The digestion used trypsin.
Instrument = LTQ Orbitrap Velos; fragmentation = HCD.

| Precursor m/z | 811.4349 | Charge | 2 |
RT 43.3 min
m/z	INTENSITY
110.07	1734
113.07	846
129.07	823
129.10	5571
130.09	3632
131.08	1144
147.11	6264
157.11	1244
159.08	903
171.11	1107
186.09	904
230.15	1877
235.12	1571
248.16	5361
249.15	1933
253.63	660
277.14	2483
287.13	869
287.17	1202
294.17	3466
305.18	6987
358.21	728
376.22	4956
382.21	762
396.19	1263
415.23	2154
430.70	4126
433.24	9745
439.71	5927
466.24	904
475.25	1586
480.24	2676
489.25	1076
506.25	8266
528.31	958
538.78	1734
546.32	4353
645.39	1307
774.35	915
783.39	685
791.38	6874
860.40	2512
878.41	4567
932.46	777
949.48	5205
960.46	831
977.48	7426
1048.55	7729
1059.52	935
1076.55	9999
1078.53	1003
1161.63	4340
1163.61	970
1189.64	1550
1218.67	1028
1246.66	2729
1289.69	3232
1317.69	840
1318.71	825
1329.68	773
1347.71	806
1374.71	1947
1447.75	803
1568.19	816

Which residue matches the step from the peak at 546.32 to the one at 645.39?
The difference is 99.07, which corresponds to valine (V), residue mass 99.07.

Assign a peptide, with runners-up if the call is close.
- RHPDIGDSVVIGAGTK, confident, 99%

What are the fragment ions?
Imm-H at 110.07 | int(GA) at 129.07 | y1-18 at 129.10 | y1-17 at 130.09 | int(GT-28) at 131.08 | y1 at 147.11 | int(GT) at 159.08 | int(IG) at 171.11 | int(GAG) at 186.09 | y2-18 at 230.15 | int(HP) at 235.12 | y2 at 248.16 | b2-17 at 277.14 | int(GAGT) at 287.13 | y3-18 at 287.17 | b2 at 294.17 | y3 at 305.18 | y4-18 at 358.21 | y4 at 376.22 | y5-18 at 415.23 | b8-18(2+) at 430.70 | y5 at 433.24 | b8(2+) at 439.71 | b9-18(2+) at 480.24 | b4 at 506.25 | y6-18 at 528.31 | b10(2+) at 538.78 | y6 at 546.32 | y7 at 645.39 | b7-17 at 774.35 | b7 at 791.38 | b8-18 at 860.40 | b8 at 878.41 | a9 at 949.48 | b9-17 at 960.46 | b9 at 977.48 | a10 at 1048.55 | b10-17 at 1059.52 | b10 at 1076.55 | a11 at 1161.63 | b11 at 1189.64 | b12 at 1246.66 | a13 at 1289.69 | b13 at 1317.69 | b14 at 1374.71 | y15-18 at 1447.75

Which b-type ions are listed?
b2, b4, b7, b8, b9, b10, b11, b12, b13 and b14.

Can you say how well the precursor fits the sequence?
Against the calculated m/z of 811.4365, the error is -1.9 ppm.

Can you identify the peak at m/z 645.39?
The signal at m/z 645.39 is annotated y7: the last 7 residues (VIGAGTK), charge 1+.

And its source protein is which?
serine O-acetyltransferase (FQA18_17640, A0A6C0UYX3), residues 229 to 244; it is shared, with other genes numbering 1.